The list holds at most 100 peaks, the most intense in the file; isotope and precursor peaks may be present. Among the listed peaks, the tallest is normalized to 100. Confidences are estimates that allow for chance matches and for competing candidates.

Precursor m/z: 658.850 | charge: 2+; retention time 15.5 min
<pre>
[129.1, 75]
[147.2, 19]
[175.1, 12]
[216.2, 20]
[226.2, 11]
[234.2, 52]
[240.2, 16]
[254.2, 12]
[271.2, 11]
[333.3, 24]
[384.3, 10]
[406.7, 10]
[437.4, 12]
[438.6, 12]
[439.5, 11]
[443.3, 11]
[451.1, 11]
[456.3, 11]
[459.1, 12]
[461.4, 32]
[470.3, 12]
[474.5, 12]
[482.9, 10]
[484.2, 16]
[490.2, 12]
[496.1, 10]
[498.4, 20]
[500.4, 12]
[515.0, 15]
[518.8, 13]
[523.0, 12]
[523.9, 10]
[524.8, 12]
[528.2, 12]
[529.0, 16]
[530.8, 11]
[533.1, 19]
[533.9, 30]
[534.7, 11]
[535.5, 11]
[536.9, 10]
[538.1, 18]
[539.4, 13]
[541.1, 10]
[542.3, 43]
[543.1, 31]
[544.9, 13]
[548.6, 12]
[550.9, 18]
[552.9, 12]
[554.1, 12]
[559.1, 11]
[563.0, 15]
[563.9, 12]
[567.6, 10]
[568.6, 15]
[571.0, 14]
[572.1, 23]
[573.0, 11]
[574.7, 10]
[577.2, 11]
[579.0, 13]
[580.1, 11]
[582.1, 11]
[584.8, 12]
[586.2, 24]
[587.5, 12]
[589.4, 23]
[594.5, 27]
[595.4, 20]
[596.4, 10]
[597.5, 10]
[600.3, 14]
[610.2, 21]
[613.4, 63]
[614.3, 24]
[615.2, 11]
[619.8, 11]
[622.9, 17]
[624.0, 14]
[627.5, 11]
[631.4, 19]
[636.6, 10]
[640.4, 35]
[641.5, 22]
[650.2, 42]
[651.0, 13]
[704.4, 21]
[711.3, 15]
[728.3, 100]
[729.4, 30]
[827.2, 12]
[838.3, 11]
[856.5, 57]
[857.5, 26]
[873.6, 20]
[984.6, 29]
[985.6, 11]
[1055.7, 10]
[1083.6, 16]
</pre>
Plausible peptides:
* NRINDN[+0.9840]QKVSK - confident
Bond coverage: 9 of 10
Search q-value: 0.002
Precursor neutral mass: 1315.685 Da
Explained peaks:
129.1,y1-H2O
147.2,y1
216.2,y2-H2O
234.2,y2
254.2,b2-NH3
271.2,b2
333.3,y3
384.3,b3
461.4,y4
470.3,a4
498.4,b4
542.3,b9++
589.4,y5
613.4,b5
614.3,b5 isotope
650.2,precursor-H2O++
704.4,y6
711.3,b6-NH3
728.3,b6
729.4,b6 isotope
856.5,b7
857.5,b7 isotope
984.6,b8
985.6,b8 isotope
1083.6,b9

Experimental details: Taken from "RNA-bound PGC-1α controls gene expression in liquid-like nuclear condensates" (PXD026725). Source species: Mus musculus. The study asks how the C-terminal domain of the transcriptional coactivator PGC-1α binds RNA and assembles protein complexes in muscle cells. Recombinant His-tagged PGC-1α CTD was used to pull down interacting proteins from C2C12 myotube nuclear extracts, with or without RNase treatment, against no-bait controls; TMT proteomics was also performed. The proteins underwent trypsin digestion. Fragment tolerance: 0.5 m/z.